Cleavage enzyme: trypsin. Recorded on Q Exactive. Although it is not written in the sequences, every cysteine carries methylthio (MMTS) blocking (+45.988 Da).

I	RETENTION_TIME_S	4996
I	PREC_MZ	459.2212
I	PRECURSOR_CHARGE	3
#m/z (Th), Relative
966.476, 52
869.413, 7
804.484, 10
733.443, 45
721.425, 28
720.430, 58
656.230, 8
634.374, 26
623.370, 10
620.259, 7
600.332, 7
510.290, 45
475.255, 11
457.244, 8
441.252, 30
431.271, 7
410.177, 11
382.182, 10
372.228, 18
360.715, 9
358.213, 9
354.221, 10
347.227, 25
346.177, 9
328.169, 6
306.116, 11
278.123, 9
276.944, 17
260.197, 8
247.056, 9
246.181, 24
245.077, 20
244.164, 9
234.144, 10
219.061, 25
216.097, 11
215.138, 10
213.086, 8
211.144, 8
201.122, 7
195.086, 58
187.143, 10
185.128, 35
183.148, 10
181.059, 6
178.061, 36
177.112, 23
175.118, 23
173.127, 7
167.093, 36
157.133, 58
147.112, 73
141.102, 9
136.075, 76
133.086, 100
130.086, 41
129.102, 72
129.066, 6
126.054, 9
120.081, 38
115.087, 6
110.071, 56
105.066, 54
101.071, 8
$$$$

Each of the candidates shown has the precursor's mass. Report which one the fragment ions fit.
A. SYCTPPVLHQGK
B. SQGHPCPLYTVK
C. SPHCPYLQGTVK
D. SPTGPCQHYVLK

Option: B; peptide: SQGHPCPLYTVK.

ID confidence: confident, 99%
Assigned peaks: 101.07 [Imm-Q] | 110.07 [Imm-H] | 129.10 [y1-H2O] | 130.09 [y1-NH3] | 136.08 [Imm-Y] | 147.11 [y1] | 216.10 [b2] | 246.18 [y2] | 347.23 [y3] | 360.72 [y6(2+)] | 382.18 [a4] | 410.18 [b4] | 475.26 [int. PLYT] | 510.29 [y4] | 620.26 [int. PCPLY] | 623.37 [y5] | 656.23 [b6] | 720.43 [y6] | 869.41 [y7] | 966.48 [y8]